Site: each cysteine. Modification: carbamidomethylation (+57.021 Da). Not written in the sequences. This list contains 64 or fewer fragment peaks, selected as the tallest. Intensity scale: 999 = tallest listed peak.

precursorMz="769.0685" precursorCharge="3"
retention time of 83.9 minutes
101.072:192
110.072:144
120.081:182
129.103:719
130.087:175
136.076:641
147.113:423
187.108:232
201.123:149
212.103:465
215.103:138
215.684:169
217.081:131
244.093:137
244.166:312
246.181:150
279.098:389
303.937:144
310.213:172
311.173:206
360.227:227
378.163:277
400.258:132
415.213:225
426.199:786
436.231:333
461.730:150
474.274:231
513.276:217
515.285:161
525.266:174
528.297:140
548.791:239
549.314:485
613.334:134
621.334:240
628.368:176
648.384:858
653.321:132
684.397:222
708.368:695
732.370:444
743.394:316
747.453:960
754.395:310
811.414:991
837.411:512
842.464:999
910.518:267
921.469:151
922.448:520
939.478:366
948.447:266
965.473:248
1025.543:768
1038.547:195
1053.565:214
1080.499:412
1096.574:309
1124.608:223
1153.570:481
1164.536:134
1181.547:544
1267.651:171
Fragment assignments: 147.113: y1, 415.213: y3, 528.297: y4, 754.395: y6, 811.414: y7, 939.478: y8, 1038.547: y9, 1153.570: y10, 732.370: y13^2+, 400.258: b4, 515.285: b5, 628.368: b6, 743.394: b7, 842.464: b8, 1053.565: b10, 1267.651: b12, 129.103: y1-H2O, 130.087: y1-NH3, 921.469: y8-H2O, 922.448: y8-NH3, 461.730: y8-NH3^2+, 311.173: int. VPN, 426.199: int. DVPN, 525.266: int. PNVDV, 101.072: Imm-Q, 110.072: Imm-H
Proposed peptide: SAKLDIDVPNVDVQGPELHMK, 0.99
Mods: none
Molecular formula: C100H165N27O33S
Precursor mass error: +2.3 ppm
Intensity explained: 42%
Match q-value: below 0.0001
Protein match: AHNAK nucleoprotein (Ahnak, E9Q616)
Taxon: Mus musculus
Order not fixed by the main ion series: S1-L4, P9-N10, P16-E17, H19-M20
Likely co-fragmented peptide: GAHGIIVVYDVTDQESFNNVK [z=3] - 246.181: y2, 360.227: y3, 436.231: b5, 549.314: b6, 621.334: y5, 648.384: b7, 708.368: y6, 747.453: b8, 837.411: y7, 910.518: b9, 965.473: y8, 1025.543: b10, 1080.499: y9, 1124.608: b11, 1181.547: y10

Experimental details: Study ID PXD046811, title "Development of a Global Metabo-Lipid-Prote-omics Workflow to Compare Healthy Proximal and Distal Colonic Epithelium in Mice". The sample was obtained from Mus musculus. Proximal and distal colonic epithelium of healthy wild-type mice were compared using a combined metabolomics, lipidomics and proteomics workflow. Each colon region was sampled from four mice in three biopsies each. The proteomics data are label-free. Conditions of this sample: genotype: wild type; health: healthy. Cleaved with trypsin. Acquired on Q Exactive HF-X with HCD.